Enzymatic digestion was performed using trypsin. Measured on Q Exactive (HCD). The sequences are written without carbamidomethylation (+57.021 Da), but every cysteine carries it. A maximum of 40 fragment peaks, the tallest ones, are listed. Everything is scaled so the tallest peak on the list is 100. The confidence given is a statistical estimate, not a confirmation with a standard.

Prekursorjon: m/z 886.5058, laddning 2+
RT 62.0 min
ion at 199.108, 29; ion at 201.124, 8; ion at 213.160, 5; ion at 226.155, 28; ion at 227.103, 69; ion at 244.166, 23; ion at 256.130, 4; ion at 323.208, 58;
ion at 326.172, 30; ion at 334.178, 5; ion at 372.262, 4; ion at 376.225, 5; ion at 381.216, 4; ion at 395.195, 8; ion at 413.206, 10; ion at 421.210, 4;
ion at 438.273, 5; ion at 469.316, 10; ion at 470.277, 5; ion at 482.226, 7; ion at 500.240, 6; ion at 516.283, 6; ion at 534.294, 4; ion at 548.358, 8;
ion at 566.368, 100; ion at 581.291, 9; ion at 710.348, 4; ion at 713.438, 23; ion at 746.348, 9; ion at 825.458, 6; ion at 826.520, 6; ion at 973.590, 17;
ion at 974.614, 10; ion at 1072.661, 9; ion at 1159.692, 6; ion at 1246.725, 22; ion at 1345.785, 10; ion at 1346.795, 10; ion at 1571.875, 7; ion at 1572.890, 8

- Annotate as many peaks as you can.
  244.166 [y(2)] | 372.262 [y(3)] | 469.316 [y(4)] | 566.368 [y(5)] | 713.438 [y(6)] | 826.520 [y(7)] | 973.590 [y(8)] | 1072.661 [y(9)] | 1159.692 [y(10)] | 1246.725 [y(11)] | 1345.785 [y(12)] | 1571.875 [y(14)] | 201.124 [b(2)] | 226.155 [y(2)-H2O] | 199.108 [internal PE-CO] | 227.103 [internal PE] | 323.208 [internal PPK] | 326.172 [internal VPE] | 334.178 [internal SVF] | 413.206 [internal PEVS] | 421.210 [internal SSVF] | 470.277 [internal FPPK] | 500.240 [internal PEVSS] | 1346.795 [y(12) iso1] | 1572.890 [y(14) iso1]

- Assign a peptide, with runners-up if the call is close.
  TVPEVSSVFIFPPKPK
Confidence in the match: very high